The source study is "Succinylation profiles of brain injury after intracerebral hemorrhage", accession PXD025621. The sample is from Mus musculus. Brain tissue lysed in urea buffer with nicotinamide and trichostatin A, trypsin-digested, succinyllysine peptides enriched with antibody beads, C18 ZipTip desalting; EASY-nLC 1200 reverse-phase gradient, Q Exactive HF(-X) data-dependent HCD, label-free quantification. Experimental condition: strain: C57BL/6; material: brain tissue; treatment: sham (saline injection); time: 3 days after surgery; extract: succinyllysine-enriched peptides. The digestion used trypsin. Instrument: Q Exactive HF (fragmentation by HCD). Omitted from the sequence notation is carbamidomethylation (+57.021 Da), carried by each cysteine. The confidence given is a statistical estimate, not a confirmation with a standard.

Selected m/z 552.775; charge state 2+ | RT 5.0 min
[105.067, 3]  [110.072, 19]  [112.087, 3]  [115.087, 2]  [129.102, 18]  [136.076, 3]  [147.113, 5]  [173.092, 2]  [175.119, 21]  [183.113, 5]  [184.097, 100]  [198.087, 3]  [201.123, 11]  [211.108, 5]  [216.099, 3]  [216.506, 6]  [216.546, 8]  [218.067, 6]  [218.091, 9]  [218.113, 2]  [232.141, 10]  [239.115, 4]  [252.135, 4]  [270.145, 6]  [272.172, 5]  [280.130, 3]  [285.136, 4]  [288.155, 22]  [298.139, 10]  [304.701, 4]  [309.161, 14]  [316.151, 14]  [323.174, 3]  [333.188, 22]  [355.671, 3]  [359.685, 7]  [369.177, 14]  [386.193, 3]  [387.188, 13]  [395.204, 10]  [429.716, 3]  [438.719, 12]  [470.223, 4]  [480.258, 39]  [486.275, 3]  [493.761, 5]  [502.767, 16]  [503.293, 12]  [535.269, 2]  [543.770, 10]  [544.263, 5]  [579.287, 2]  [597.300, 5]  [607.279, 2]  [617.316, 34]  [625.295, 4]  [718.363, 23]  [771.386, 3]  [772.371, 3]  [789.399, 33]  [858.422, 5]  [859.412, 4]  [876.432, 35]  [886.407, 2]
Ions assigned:
y1	175.119
y2	232.141
y3	333.188
y4	480.258
y5	617.316
y5++	309.161
y6	718.363
y6++	359.685
y7	789.399
y7++	395.204
y8	876.432
y8++	438.719
b2	316.151
b3	387.188
b5	625.295
y7-H2O	771.386
y8-H2O	858.422
y8-NH3	859.412
y8-H2O++	429.716
b2-H2O	298.139
b3-H2O	369.177
b4-H2O	470.223
b5-H2O	607.279
a1	201.123
a2	288.155
a5	597.300
parent-H2O++	543.770
parent-NH3++	544.263
internal AT	173.092
internal TH	239.115
internal HF	285.136
imm. H	110.072
imm. R-NH3	112.087
Sequence: K[Succinyl]SATHFTGR (99%)
Modifications: succinylation on K1; Formula: C47H73N15O16; Monoisotopic mass: 1103.5360 Da; Share of listed intensity explained: 63%; Species: Mus musculus; Measured neutral mass: 1103.535 Da